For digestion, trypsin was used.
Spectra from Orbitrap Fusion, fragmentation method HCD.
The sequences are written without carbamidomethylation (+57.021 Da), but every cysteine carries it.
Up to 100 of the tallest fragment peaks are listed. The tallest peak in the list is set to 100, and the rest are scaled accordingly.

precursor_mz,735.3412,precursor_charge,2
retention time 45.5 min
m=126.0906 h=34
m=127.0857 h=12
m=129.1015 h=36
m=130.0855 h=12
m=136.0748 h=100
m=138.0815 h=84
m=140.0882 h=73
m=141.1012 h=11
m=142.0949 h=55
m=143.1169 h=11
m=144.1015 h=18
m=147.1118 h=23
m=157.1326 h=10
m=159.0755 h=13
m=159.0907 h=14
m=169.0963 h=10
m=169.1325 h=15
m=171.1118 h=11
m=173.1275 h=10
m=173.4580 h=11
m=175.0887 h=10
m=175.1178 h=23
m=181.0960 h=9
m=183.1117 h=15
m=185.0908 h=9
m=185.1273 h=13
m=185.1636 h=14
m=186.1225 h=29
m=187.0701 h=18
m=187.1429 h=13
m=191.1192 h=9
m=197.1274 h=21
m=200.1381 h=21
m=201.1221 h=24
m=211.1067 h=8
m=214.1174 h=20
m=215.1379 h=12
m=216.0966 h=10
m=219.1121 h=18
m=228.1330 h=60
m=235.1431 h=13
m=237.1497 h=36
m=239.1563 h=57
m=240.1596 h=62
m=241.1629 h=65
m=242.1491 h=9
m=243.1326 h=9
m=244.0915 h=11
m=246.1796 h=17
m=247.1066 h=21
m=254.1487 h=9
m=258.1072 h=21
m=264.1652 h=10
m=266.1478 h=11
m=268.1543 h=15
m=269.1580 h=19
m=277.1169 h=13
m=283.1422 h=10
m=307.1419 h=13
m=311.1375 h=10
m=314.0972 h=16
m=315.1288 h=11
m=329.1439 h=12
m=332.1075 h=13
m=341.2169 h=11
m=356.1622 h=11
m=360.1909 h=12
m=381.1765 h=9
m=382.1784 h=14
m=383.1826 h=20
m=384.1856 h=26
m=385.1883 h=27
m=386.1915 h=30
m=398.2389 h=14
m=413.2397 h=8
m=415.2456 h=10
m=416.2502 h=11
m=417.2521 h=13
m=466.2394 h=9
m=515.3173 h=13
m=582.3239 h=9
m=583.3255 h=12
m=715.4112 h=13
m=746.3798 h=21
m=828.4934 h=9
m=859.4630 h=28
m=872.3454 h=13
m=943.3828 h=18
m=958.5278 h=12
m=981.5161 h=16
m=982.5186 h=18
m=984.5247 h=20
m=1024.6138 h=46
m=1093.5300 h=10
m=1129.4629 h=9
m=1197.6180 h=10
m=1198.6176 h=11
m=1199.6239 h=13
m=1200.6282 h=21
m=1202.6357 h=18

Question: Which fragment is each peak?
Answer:
129.1015 → y1-H2O
130.0855 → y1-NH3
136.0748 → imm(Y)
147.1118 → y1
159.0907 → imm(W)
200.1381 → a2
211.1067 → b2-NH3
228.1330 → b2
307.1419 → y2
341.2169 → b3
872.3454 → y7
943.3828 → y8
1129.4629 → y9

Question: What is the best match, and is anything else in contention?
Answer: INIWAGTYEDCK (prob. 0.99)

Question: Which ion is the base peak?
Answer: m/z 136.0748 = imm(Y); the immonium ion of tyrosine.